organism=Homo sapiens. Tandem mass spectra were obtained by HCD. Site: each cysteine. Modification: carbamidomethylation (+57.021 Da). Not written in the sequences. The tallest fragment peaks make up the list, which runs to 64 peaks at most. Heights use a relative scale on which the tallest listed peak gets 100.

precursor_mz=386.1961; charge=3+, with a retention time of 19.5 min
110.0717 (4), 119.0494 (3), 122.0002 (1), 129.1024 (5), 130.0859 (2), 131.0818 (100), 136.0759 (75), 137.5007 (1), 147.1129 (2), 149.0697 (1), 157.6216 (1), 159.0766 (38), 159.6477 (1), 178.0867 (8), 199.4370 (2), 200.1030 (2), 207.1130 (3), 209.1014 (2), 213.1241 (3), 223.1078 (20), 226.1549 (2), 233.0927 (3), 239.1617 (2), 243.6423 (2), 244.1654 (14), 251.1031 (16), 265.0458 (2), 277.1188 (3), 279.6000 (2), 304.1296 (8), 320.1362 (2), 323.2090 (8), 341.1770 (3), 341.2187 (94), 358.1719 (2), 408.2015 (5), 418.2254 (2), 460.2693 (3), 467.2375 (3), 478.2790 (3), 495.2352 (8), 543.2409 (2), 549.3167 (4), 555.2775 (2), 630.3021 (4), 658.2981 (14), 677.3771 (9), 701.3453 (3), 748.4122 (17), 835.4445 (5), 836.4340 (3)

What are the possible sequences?
SAYSAQAHPPK (very strong, 99%)

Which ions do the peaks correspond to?
131.0818 (a2) | 341.2187 (y3) | 136.0759 (imm Y) | 159.0766 (b2) | 223.1078 (YS-CO internal) | 748.4122 (y7) | 251.1031 (YS internal) | 244.1654 (y2) | 677.3771 (y6) | 323.2090 (y3-H2O) | 304.1296 (b3-H2O) | 408.2015 (AQAH internal) | 835.4445 (y8) | 129.1024 (y1-H2O) | 110.0717 (imm H) | 549.3167 (y5) | 478.2790 (y4) | 460.2693 (y4-H2O) | 233.0927 (YS-H2O internal) | 147.1129 (y1) | 226.1549 (y2-H2O) | 200.1030 (AQ internal) | 418.2254 (y8++) | 130.0859 (y1-NH3) | 358.1719 (SAQA internal)

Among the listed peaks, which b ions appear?
b2.